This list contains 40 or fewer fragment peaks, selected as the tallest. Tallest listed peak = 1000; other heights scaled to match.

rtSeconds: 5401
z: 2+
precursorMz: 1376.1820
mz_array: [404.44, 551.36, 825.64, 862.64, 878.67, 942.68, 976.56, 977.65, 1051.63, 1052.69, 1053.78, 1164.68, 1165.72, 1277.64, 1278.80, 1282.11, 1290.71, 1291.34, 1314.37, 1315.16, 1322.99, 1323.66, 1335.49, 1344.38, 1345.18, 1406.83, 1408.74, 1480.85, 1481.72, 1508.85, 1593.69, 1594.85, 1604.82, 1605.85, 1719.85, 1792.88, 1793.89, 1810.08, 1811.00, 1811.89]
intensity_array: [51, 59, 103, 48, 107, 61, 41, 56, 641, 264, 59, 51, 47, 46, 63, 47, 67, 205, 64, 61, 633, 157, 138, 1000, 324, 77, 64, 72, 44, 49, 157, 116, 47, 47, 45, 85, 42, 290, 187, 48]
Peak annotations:
ion	m/z
y8	1051.63
y14	1810.08
y8 isotope	1052.69
y14 isotope	1811.00
y6	825.64
y14-NH3	1792.88
y11	1406.83
b5	942.68
b2	551.36
y9	1164.68
b1	404.44
y9 isotope	1165.72
y10	1277.64
y14-NH3 isotope	1793.89
Sequence: [iTRAQ8plex]-VFIM[Dioxidation]DNC[Carbamidomethyl]EELIPEYLNFIR (40%)

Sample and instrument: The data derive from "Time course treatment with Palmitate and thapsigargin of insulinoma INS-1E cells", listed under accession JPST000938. The sample derives from Rattus rattus. Experimental condition: material: INS-1E insulinoma cells; strain: INS-1E. Cleaved with trypsin. Acquired on LTQ Orbitrap Velos with CID. MS2 resolution: low (0.5 m/z tolerance).